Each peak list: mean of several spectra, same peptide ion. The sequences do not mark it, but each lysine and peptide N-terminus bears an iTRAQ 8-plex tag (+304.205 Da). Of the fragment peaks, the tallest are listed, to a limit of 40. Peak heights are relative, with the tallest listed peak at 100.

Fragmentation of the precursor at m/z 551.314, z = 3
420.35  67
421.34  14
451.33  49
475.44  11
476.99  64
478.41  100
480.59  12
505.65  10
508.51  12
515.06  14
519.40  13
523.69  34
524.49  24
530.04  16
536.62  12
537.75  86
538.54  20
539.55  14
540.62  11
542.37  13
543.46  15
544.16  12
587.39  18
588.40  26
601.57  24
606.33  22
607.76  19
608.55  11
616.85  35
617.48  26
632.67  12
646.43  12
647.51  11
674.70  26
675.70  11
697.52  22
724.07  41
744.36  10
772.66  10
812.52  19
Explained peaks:
478.41,b(6)++
420.35,b(1)
451.33,y(1)
616.85,y(8)++
523.69,y(6)++
588.40,b(3)-H2O
601.57,b(8)++
697.52,y(3)
606.33,b(3)
812.52,y(4)
421.34,b(1) iso1
519.40,b(2)
475.44,y(5)++
Candidates:
#1 DVSPHDFVK 99%
PTMs: only the fixed ones; Chemical formula: C61[13C]14H118N18[15N]2O21; Calculated monoisotopic mass: 1650.9191 Da

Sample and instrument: The sample originates from Arabidopsis thaliana. The technique used to fragment the peptides was CID. Low-resolution MS/MS; allow 0.5 m/z on fragment masses.